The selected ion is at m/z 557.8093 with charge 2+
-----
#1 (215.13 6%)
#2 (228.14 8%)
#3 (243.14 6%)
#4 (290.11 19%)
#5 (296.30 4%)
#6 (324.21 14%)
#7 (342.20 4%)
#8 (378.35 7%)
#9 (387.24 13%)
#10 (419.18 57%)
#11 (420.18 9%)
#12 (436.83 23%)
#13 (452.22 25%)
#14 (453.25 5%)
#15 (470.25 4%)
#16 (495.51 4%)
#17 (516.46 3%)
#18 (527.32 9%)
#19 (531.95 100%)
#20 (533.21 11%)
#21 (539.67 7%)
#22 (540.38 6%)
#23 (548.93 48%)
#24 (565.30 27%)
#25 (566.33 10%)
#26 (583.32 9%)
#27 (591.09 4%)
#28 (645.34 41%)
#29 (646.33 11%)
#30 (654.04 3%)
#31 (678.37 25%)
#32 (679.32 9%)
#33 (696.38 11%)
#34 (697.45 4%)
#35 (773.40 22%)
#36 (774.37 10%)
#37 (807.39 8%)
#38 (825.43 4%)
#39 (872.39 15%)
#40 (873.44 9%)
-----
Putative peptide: EIVQLLEDR, almost certain
Modifications: none; Chemical formula: C48H83N13O17; Precursor error: +0.9 ppm; Cleavages seen: 6 of 8; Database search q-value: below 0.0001; Observed mass: 1113.604 Da; Order not fixed by the main ion series: E1-I2, D8-R9
Annotated peaks: 215.13 (a2); 243.14 (b2); 290.11 (y2); 324.21 (b3-H2O); 342.20 (b3); 378.35 (y6-H2O++); 387.24 (y6++); 419.18 (y3); 420.18 (y3 13C); 436.83 (y7++); 452.22 (b4-H2O); 470.25 (b4); 548.93 (parent-H2O++); 565.30 (b5-H2O); 583.32 (b5); 645.34 (y5); 646.33 (y5 13C); 678.37 (b6-H2O); 679.32 (b6-H2O 13C); 696.38 (b6); 697.45 (b6 13C); 773.40 (y6); 774.37 (y6 13C); 807.39 (b7-H2O); 825.43 (b7); 872.39 (y7); 873.44 (y7 13C)

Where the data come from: The sample was sourced from Eubacterium limosum. Peptides were produced with trypsin as the protease. What were the spectra measured on? Orbitrap Fusion. MS2 resolution: low (0.5 m/z tolerance).